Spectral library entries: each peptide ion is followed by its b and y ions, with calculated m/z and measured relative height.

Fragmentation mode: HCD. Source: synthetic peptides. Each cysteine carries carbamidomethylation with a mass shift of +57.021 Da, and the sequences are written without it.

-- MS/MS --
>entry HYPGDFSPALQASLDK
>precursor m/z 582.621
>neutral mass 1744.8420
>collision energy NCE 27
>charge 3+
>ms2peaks
147.113 (12) y1
262.140 (5) y2
301.130 (20) b2
359.153 (2) b6++
375.224 (3) y3
387.721 (4) y7++
402.669 (12) b7++
451.196 (4) b8++
455.204 (2) b4
462.256 (11) y4
471.766 (100) y9++
486.714 (6) b9++
515.282 (8) y10++
533.293 (21) y5
570.231 (25) b5
661.352 (28) y6
717.299 (42) b6
723.367 (4) y14++
774.436 (34) y7
804.331 (40) b7
845.473 (21) y8
942.525 (58) y9
972.421 (21) b9
1029.557 (4) y10
1085.505 (4) b10

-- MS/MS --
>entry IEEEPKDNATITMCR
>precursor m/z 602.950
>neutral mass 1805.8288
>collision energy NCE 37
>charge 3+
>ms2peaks
175.119 (87) y1
243.134 (59) b2
335.150 (11) y2
466.190 (28) y3
567.238 (100) y4
605.289 (10) y10++
653.816 (24) y11++
671.330 (32) b12++
680.322 (40) y5
718.337 (10) y12++
781.370 (42) y6
966.450 (14) y8

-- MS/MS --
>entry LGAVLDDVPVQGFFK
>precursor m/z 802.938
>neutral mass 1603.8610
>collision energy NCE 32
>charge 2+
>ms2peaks
147.113 (8) y1
171.113 (38) b2
242.150 (94) b3
294.181 (7) y2
341.218 (33) b4
441.250 (6) y3
454.302 (5) b5
498.271 (24) y4
569.329 (2) b6
626.330 (20) y5
684.356 (6) b7
725.398 (6) y6
822.451 (100) y7
921.519 (16) y8
1036.546 (17) y9
1151.573 (42) y10
1264.657 (38) y11
1363.726 (6) y12

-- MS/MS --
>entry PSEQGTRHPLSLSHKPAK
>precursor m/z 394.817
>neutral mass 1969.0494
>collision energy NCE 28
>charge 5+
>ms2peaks
147.113 (41) y1
185.092 (7) b2
218.150 (26) y2
222.152 (6) y4++
290.682 (13) y5++
298.479 (17) b8+++
315.203 (87) y3
359.885 (69) y10+++
378.685 (16) b7++
397.535 (8) b11+++
434.256 (45) y8++
443.298 (26) y4
447.215 (100) b8++
490.798 (21) y9++
495.741 (12) b9++
510.295 (9) y14+++
539.324 (13) y10++
552.283 (8) b10++
552.981 (24) y15+++
580.357 (16) y5
667.389 (16) y6
756.363 (25) b7
867.505 (10) y8

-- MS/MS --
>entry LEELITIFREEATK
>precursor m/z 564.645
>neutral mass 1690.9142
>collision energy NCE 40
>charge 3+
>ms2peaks
147.113 (33) y1
243.134 (92) b2
248.160 (21) y2
319.198 (12) y3
372.177 (27) b3
440.730 (3) y7++
448.240 (5) y4
485.261 (2) b4
497.272 (7) y8++
547.796 (31) y9++
577.283 (4) y5
604.338 (22) y10++
660.880 (9) y11++
725.401 (9) y12++
733.384 (11) y6
789.922 (5) y13++
880.452 (40) y7
993.536 (34) y8
1094.584 (100) y9
1207.668 (35) y10
1320.752 (7) y11